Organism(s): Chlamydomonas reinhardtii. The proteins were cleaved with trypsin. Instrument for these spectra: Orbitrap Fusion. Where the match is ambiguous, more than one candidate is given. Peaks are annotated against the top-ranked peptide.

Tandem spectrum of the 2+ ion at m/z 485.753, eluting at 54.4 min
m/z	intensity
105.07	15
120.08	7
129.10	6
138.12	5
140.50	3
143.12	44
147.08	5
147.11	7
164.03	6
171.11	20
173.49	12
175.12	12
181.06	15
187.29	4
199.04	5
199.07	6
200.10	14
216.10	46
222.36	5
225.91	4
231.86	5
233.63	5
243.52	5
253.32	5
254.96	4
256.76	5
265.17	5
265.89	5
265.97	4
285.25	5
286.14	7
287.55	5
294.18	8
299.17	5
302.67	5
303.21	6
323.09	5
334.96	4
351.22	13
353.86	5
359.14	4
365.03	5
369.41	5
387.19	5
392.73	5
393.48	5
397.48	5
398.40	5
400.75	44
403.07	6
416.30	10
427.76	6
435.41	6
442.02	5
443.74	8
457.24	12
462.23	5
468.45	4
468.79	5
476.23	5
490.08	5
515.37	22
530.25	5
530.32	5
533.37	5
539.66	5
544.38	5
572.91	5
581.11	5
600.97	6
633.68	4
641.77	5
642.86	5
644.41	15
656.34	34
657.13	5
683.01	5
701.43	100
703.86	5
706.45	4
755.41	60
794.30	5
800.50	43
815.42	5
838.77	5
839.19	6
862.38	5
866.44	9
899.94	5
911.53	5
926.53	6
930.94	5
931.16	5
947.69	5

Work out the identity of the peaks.
  147.11 y1 +K
  294.18 y2 +F
  457.24 y3 +Y
  656.34 y5 +AQ
  755.41 y6 +V
  216.10 b2 +SQ
  129.10 y1-H2O
  866.44 y7-NH3
  199.07 b2-NH3
  299.17 QVA internal
  462.23 VAQY internal
  120.08 Imm-F

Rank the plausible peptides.
1. SQVAQYFK 98%

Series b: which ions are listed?
b2.

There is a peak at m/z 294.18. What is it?
Peak m/z 294.18 -> y2: the last 2 residues (FK), charge 1+.

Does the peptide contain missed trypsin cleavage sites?
No.

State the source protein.
peptidyl-tRNA hydrolase (CHLRE_10g449350v5, A8HZP7), residues 129 to 136.